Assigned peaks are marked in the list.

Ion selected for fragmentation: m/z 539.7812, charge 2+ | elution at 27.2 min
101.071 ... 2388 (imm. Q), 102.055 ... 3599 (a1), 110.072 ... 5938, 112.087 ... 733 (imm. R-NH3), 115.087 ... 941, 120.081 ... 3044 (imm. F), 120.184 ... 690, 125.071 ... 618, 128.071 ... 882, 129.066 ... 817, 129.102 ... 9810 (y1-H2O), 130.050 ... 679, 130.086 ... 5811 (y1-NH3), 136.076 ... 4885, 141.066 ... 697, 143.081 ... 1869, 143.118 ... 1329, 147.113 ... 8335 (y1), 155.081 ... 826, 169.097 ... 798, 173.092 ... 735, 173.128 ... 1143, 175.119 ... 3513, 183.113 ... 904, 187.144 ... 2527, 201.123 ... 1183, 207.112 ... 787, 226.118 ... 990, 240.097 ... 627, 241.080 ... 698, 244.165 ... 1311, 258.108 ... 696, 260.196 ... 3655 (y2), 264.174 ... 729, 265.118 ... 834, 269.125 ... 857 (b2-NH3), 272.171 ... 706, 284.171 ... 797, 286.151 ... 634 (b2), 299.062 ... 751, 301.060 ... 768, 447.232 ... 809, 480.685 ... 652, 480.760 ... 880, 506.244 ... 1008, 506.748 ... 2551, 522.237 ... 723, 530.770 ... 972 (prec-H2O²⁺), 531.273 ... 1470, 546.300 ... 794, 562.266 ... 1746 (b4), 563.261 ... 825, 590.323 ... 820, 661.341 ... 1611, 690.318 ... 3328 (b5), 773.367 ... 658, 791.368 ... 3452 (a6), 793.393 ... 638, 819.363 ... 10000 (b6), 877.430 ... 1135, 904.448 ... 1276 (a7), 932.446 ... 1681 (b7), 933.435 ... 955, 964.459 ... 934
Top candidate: ERFEQEIK (confidence 0.98)
Chemical formula: C47H75N13O16; Monoisotopic mass: 1077.5455 Da; Precursor mass error: +2.2 ppm; Intensity explained: 52%; Bond coverage: 5 of 7; Precursor neutral mass: 1077.548 Da; Order not fixed by the main ion series: E1-R2, F3-E4

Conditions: The sample was taken from Drosophila melanogaster. Proteolysis: trypsin. The instrument in this experiment was Q Exactive; ions were fragmented by HCD.